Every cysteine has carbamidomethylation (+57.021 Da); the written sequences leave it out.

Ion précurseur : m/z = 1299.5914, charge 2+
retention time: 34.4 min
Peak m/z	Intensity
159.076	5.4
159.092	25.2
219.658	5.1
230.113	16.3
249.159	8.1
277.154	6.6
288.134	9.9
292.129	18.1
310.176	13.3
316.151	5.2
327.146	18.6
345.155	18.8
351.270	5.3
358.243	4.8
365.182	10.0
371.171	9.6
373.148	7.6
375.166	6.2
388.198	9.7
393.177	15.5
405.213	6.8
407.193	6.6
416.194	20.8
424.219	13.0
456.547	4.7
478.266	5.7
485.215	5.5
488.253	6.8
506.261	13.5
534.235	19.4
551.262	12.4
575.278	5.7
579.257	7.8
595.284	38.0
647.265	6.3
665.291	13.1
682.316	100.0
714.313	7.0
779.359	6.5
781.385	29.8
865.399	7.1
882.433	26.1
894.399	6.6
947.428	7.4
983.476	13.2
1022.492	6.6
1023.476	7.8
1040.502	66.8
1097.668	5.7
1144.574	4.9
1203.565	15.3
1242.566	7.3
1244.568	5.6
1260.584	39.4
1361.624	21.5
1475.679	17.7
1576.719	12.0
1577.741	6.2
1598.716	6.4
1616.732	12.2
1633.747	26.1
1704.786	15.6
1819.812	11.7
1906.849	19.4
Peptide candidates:
1. WTGAYLSDAGTNTGYGTTVSGNNYK (confidence 0.99)
Chemical formula: C113H164N30O41
Precursor error: +0.5 ppm
Backbone bonds with an ion: 21 of 24
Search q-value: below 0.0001
Species: Flavobacterium johnsoniae
Precursor neutral mass: 2597.168 Da
Order taken from the database: W1-T2, G21-N22, Y24-K25
Peak identities: [(310.176, "y2"), (424.219, "y3"), (595.284, "y5"), (682.316, "y6"), (781.385, "y7"), (882.433, "y8"), (983.476, "y9"), (1040.502, "y10"), (1203.565, "y11"), (1260.584, "y12"), (1361.624, "y13"), (1475.679, "y14"), (1576.719, "y15"), (1633.747, "y16"), (1704.786, "y17"), (1819.812, "y18"), (1906.849, "y19"), (288.134, "b2"), (345.155, "b3"), (416.194, "b4"), (579.257, "b5"), (894.399, "b8"), (407.193, "y3-NH3"), (665.291, "y6-NH3"), (865.399, "y8-NH3"), (1022.492, "y10-H2O"), (1023.476, "y10-NH3"), (1242.566, "y12-H2O"), (1616.732, "y16-NH3"), (327.146, "b3-H2O"), (947.428, "b9-H2O"), (388.198, "a4"), (551.262, "a5"), (159.076, "int(TG)"), (230.113, "int(TGA)"), (249.159, "int(YL-CO)"), (277.154, "int(YL)"), (292.129, "int(GAY)"), (316.151, "int(LSD)"), (373.148, "int(SGNN)"), (393.177, "int(TGAY)"), (405.213, "int(GAYL)"), (159.092, "imm W")]

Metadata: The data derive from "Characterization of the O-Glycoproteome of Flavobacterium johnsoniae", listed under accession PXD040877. Sample origin: Flavobacterium johnsoniae UW101. enzyme=trypsin. Acquired on Orbitrap Fusion Lumos.